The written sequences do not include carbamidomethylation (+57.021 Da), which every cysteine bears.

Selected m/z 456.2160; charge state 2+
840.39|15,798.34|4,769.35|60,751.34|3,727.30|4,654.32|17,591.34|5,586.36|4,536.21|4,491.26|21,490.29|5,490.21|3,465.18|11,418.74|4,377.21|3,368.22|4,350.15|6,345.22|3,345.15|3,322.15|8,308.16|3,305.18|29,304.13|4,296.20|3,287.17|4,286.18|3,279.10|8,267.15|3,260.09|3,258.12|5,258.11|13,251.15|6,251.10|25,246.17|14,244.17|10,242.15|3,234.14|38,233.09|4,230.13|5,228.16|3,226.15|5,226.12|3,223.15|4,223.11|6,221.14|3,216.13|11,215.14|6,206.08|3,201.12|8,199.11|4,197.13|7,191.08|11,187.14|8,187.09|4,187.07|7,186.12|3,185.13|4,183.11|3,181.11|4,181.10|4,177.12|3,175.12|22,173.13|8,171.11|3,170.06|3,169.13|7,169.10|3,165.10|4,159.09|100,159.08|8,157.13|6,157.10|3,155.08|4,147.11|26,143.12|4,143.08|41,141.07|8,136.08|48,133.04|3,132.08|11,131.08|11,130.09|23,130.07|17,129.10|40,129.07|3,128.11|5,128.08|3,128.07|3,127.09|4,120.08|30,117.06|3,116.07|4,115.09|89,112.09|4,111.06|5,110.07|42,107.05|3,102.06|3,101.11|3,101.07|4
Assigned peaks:
* 147.11 = y1 +K
* 234.14 = y2 +S
* 305.18 = y3 +A
* 491.26 = y4 +W
* 654.32 = y5 +Y
* 769.35 = y6 +D
* 840.39 = y7 +A
* 143.08 = b2 +AA
* 258.11 = b3 +D
* 129.10 = y1-H2O
* 130.09 = y1-NH3
* 216.13 = y2-H2O
* 287.17 = y3-H2O
* 751.34 = y6-H2O
* 115.09 = a2
* 131.08 = AS-CO internal
* 141.07 = AS-H2O internal
* 159.08 = AS internal
* 187.07 = AD internal
* 230.13 = WA-CO internal
* 251.10 = DY-CO internal
* 258.12 = WA internal
* 279.10 = DY internal
* 322.15 = YW-CO internal
* 345.15 = WAS internal
* 350.15 = YW internal
* 465.18 = DYW internal
* 536.21 = ADYW internal
* 101.11 = imm. K
* 136.08 = imm. Y
* 159.09 = imm. W
Plausible peptides:
- AADYWASK [high, 99%]
PTMs: none | Formula: C42H58N10O13 | Error: -1.1 ppm | Bonds covered: 7 of 7 | Specificity: one end was not made by the enzyme | Residues whose order the peaks leave open: none

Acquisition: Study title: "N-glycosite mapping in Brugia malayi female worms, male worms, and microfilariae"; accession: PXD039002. Organism of origin: Brugia malayi. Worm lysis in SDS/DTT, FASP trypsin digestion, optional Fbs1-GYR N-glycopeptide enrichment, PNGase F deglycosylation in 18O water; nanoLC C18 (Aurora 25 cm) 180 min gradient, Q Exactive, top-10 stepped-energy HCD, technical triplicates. Conditions of this sample: material: microfilariae; time: microfilariae; treatment: PNGase F deglycosylation in 18O water; extract: total tryptic peptides (no enrichment). Proteins were digested with trypsin. Instrument and fragmentation method: Q Exactive, HCD.